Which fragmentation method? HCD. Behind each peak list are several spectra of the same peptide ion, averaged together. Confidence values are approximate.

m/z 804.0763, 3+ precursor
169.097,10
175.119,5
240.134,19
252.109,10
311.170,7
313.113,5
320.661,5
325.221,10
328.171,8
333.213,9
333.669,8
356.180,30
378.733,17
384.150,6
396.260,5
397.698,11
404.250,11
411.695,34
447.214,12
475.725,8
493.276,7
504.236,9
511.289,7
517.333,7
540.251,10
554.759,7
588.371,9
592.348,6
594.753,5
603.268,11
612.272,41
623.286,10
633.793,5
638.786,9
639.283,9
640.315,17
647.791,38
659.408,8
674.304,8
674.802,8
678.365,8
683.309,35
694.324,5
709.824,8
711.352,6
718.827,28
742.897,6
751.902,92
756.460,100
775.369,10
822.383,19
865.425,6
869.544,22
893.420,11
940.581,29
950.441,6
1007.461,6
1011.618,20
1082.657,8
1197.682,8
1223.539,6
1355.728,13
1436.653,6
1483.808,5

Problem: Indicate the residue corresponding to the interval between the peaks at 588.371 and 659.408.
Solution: The residue matching the gap of 71.037 is alanine (A), residue mass 71.037.

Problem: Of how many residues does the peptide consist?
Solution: A total of 26 residues.

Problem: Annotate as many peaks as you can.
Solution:
y(3) +SVK: 333.213
y(4) +A: 404.250
y(5) +L: 517.333
y(6) +A: 588.371
y(7) +A: 659.408
y(8) +P: 756.460
y(8)^2+: 378.733
y(9) +L: 869.544
y(10) +A: 940.581
y(11) +A: 1011.618
y(12) +A: 1082.657
y(13) +D: 1197.682
y(17): 1483.808
b(4): 328.171
b(6) +PD: 540.251
int PAA: 240.134
int PAALAS: 511.289

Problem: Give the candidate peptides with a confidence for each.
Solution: GGGRPDM(cam)AQAGGTDAAALPAALASVK
Est. probability: 95%
Not ruled out: none

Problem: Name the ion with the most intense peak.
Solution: m/z 756.460 is labelled y(8), which refers to the last 8 residues (PAALASVK), charge 1+.